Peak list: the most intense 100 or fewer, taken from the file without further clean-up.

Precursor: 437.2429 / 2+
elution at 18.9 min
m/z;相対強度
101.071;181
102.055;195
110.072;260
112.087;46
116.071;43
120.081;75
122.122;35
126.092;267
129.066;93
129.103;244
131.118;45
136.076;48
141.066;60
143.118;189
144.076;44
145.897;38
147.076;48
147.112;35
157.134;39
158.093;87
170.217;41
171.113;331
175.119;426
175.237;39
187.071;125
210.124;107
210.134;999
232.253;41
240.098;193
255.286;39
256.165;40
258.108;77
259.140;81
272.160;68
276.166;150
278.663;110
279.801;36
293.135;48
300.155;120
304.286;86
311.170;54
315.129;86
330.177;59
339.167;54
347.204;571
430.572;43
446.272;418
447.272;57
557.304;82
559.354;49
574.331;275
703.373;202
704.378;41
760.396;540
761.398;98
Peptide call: LGEQVATR
Probability correct: 99%
Modified residues: none
Chemical formula: C36H64N12O13
Share of listed intensity explained: 61%
Bond coverage: 7 of 7
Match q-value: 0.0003
Measured neutral mass: 872.471 Da
Explained peaks:
m/z 347.204: y_3
m/z 760.396: y_7
m/z 175.119: y_1
m/z 446.272: y_4
m/z 171.113: b_2
m/z 574.331: y_5
m/z 703.373: y_6
m/z 102.055: immonium E
m/z 240.098: int(EQ-H2O)
m/z 143.118: a_2
m/z 101.071: immonium Q
m/z 276.166: y_2
m/z 187.071: int(GE)
m/z 300.155: b_3
m/z 278.663: y_5-H2O++
m/z 761.398: y_7 isotope
m/z 158.093: y_1-NH3
m/z 315.129: int(GEQ)
m/z 557.304: y_5-NH3
m/z 259.140: y_2-NH3
m/z 258.108: int(EQ)
m/z 272.160: a_3
m/z 330.177: y_3-NH3
m/z 447.272: y_4 isotope
m/z 112.087: immonium R-NH3
m/z 704.378: y_6 isotope

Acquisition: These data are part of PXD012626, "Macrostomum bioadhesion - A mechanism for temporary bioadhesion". The sample comes from Macrostomum lignano. Peptides were produced with trypsin as the protease. Instrument and fragmentation method: Q Exactive, HCD.